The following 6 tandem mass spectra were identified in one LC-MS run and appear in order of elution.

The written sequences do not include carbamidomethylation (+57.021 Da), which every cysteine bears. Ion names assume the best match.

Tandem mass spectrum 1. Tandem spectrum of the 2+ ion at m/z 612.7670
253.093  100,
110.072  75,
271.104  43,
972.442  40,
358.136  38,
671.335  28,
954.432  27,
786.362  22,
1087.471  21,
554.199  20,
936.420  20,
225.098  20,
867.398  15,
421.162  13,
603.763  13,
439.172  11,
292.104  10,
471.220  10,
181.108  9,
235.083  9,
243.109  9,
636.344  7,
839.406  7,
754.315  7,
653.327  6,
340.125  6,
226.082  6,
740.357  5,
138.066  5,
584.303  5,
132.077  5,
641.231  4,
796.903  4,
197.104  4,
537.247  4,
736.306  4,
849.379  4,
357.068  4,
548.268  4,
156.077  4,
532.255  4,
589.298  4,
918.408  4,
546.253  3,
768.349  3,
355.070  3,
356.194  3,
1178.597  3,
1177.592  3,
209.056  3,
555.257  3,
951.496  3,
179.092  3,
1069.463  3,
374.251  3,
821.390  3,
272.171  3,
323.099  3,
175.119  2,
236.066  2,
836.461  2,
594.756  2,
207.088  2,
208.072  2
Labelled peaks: 110.072 immonium H, 225.098 a2+, 235.083 b2-H2O+, 253.093 b2+, 271.104 y2+, 340.125 y3-H2O+, 358.136 y3+, 421.162 b3-H2O+, 439.172 b3+, 471.220 y4+, 537.247 b9-H2O++, 546.253 b9++, 554.199 b4+, 584.303 y5+, 603.763 prec-H2O++, 641.231 b5+, 653.327 y6-H2O+, 671.335 y6+, 736.306 b6-H2O+, 754.315 b6+, 768.349 y7-H2O+, 786.362 y7+, 839.406 a7+, 867.398 b7+, 936.420 b8-H2O+, 954.432 b8+, 972.442 y8+, 1069.463 y9-H2O+, 1087.471 y9+
Suggested sequence: HDWN[Deamidated]SLLSHD
Est. probability: 99%
Error: -1.0 ppm
Backbone bonds with an ion: 9 of 9
Source protein: FAD-dependent oxidoreductase domain-containing protein 2 (FOXRED2, Q8IWF2)
Protein's organism: Homo sapiens
Stretches of unproven order: none

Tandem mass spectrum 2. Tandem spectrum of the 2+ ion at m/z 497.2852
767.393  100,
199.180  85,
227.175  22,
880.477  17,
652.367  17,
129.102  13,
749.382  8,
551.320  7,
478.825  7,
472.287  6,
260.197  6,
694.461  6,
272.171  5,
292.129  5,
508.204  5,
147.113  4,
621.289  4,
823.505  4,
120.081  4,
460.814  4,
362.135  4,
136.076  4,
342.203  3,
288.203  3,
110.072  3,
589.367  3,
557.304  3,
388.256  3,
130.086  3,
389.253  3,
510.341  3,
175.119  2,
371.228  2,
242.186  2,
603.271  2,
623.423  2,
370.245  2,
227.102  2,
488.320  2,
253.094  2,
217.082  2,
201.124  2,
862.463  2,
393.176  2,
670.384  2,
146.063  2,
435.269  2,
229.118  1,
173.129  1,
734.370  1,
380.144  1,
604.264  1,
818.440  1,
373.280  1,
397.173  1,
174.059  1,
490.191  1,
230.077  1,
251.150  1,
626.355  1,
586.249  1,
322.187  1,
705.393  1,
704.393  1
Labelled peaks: 129.102 y1-H2O+, 130.086 y1-NH3+, 136.076 immonium Y, 147.113 y1+, 199.180 a2+, 201.124 internal-LD-CO, 217.082 internal-DT, 227.175 b2+, 229.118 internal-LD, 242.186 y2-H2O+, 260.197 y2+, 292.129 internal-YQ, 342.203 b3+, 362.135 internal-DTY-H2O, 370.245 y3-H2O+, 371.228 y3-NH3+, 380.144 internal-DTY, 388.256 y3+, 393.176 internal-TYQ, 508.204 internal-DTYQ, 551.320 y4+, 652.367 y5+, 734.370 b6+, 749.382 y6-H2O+, 767.393 y6+, 862.463 y7-H2O+, 880.477 y7+
Suggested sequence: LLDTYQLK
Est. probability: 99%
Error: +1.6 ppm
Backbone bonds with an ion: 7 of 7
Source protein: FAD-dependent oxidoreductase domain-containing protein 2 (FOXRED2, Q8IWF2)
Protein's organism: Homo sapiens
Stretches of unproven order: none

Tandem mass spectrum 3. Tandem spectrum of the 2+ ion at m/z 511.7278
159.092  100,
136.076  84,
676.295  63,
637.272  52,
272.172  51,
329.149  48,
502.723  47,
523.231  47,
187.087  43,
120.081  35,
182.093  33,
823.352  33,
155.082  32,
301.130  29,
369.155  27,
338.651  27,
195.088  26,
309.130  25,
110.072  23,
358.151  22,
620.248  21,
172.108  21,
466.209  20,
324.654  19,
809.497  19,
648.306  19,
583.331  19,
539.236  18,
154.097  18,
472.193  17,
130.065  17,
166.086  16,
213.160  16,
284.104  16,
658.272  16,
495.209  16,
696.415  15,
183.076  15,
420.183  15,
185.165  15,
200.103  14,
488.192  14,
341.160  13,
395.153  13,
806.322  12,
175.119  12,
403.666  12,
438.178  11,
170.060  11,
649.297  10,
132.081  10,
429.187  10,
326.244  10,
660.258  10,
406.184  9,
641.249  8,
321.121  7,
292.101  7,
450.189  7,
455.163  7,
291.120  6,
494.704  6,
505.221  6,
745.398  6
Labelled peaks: 110.072 immonium H, 120.081 immonium F, 136.076 immonium Y, 159.092 immonium W, 166.086 y1+, 172.108 a2+, 182.093 b2-H2O+, 183.076 b2-NH3+, 195.088 internal-GH, 200.103 b2+, 301.130 internal-WN, 309.130 internal-NGH, 329.149 y2+, 338.651 b6-H2O++, 358.151 internal-WNG, 369.155 b3-NH3+, 403.666 y6-NH3++, 420.183 b7-H2O++, 429.187 b7++, 466.209 y3+, 472.193 internal-NGHY, 495.209 internal-WNGH, 502.723 prec-H2O++, 505.221 y4-H2O+, 523.231 y4+, 539.236 b5-H2O+, 620.248 y5-NH3+, 637.272 y5+, 676.295 b6-H2O+, 806.322 y6-NH3+, 823.352 y6+
Suggested sequence: QAWNGHYF
Est. probability: 99%
Error: +0.4 ppm
Backbone bonds with an ion: 6 of 7
Source protein: FAD-dependent oxidoreductase domain-containing protein 2 (FOXRED2, Q8IWF2)
Protein's organism: Homo sapiens
Stretches of unproven order: Q1-A2

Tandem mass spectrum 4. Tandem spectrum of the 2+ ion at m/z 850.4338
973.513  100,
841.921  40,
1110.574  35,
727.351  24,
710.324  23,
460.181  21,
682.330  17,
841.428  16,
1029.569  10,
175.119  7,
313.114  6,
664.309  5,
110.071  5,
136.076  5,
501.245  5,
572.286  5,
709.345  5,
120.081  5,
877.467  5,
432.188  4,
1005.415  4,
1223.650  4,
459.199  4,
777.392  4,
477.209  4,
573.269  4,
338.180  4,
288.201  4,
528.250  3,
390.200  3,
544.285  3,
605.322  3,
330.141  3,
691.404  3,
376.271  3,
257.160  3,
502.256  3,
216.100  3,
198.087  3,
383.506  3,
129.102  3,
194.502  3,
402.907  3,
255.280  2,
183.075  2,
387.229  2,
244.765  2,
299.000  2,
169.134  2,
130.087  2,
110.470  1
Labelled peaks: 110.071 immonium H, 120.081 immonium F, 136.076 immonium Y, 175.119 y1+, 198.087 b2-H2O+, 216.100 b2+, 313.114 b3-NH3+, 330.141 b3+, 338.180 y2+, 459.199 b4-H2O+, 460.181 b4-NH3+, 477.209 b4+, 501.245 y3+, 572.286 b5-H2O+, 573.269 b5-NH3+, 664.309 y4+, 709.345 b6-H2O+, 710.324 b6-NH3+, 727.351 b6+, 777.392 y5+, 841.428 prec-H2O++, 841.921 prec-NH3++, 973.513 y7+, 1110.574 y8+, 1223.650 y9+
Suggested sequence: QSNFLHPVIYYYR
Est. probability: 99%
Error: +0.7 ppm
Backbone bonds with an ion: 10 of 12
Source protein: FAD-dependent oxidoreductase domain-containing protein 2 (FOXRED2, Q8IWF2)
Protein's organism: Homo sapiens
Stretches of unproven order: Q1-S2, P7-V8

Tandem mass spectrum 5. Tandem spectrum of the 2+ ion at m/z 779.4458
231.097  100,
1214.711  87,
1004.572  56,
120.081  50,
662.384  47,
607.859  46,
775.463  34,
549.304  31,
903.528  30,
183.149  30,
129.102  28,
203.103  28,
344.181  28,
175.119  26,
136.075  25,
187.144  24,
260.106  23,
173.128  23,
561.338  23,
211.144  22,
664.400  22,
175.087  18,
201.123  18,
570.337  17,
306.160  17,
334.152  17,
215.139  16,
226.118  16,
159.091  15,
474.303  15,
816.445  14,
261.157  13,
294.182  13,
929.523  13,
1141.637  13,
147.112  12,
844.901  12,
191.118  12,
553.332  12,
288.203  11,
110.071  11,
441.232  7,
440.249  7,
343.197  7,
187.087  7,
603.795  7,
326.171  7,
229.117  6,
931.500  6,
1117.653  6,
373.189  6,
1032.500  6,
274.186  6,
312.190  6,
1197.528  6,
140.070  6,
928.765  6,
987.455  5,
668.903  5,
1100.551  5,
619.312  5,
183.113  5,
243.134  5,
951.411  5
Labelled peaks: 173.128 internal-SI-CO, 175.119 y1+, 183.113 internal-SI-H2O, 183.149 internal-LP-CO, 187.144 internal-IT-CO, 201.123 internal-SI, 203.103 a2+, 211.144 internal-LP, 215.139 internal-IT, 231.097 b2+, 243.134 internal-EL, 274.186 y2+, 294.182 internal-PIT-H2O, 312.190 internal-PIT, 326.171 b3-H2O+, 343.197 internal-ITQ, 344.181 b3+, 440.249 internal-PITQ, 441.232 b4+, 474.303 y4+, 553.332 internal-PITQL, 561.338 y5+, 607.859 y11++, 662.384 y6+, 664.400 y12++, 775.463 y7+, 903.528 y8+, 1004.572 y9+, 1117.653 y10+, 1214.711 y11+
Suggested sequence: TELPITQLTSSIVR
Est. probability: 99%
Error: -0.2 ppm
Backbone bonds with an ion: 11 of 13
Source protein: FAD-dependent oxidoreductase domain-containing protein 2 (FOXRED2, Q8IWF2)
Protein's organism: Homo sapiens
Stretches of unproven order: T1-E2, S11-I12

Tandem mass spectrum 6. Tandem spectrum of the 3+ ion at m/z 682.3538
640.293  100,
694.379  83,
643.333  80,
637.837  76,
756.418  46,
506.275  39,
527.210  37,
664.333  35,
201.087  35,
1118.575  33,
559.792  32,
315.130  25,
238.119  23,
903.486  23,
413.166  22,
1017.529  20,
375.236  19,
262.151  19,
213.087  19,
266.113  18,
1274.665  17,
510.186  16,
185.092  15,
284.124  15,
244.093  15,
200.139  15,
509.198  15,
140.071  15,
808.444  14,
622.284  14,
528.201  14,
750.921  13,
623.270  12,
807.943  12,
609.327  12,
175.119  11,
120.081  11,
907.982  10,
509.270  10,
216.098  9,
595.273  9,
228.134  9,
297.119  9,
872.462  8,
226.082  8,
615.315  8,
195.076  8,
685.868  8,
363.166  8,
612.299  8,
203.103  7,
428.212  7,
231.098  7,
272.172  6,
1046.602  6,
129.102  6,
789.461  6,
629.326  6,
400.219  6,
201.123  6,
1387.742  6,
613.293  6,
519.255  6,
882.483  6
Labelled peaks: 120.081 immonium F, 175.119 y1+, 200.139 internal-NI-CO, 201.087 internal-AE, 201.123 internal-VT, 203.103 a2+, 213.087 b2-H2O+, 216.098 internal-TN, 226.082 internal-EN-H2O, 228.134 internal-NI, 231.098 b2+, 244.093 internal-EN, 262.151 y2+, 284.124 b3-H2O+, 297.119 internal-AEN-H2O, 315.130 internal-AEN, 363.166 internal-TNF, 375.236 y3+, 413.166 b4-H2O+, 428.212 internal-AENI, 506.275 y4+, 509.270 y8++, 527.210 b5-H2O+, 559.792 y9++, 609.327 y10++, 629.326 y11-NH3++, 637.837 y11++, 640.293 b6-H2O+, 643.333 y5+, 685.868 y12-NH3++, 694.379 y12++, 750.921 y13++, 756.418 y6+, 807.943 y14++, 808.444 y14++ iso1, 872.462 y15++, 903.486 y7+, 907.982 y16++, 1017.529 y8+, 1118.575 y9+, 1274.665 y11+, 1387.742 y12+
Suggested sequence: ETAENILGVTNFIHMLSR
Est. probability: 99%
Error: -0.8 ppm
Backbone bonds with an ion: 16 of 17
Source protein: FAD-dependent oxidoreductase domain-containing protein 2 (FOXRED2, Q8IWF2)
Protein's organism: Homo sapiens
Stretches of unproven order: E1-T2

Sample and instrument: Organism of origin: Homo sapiens. The experiment used HCD for fragmentation.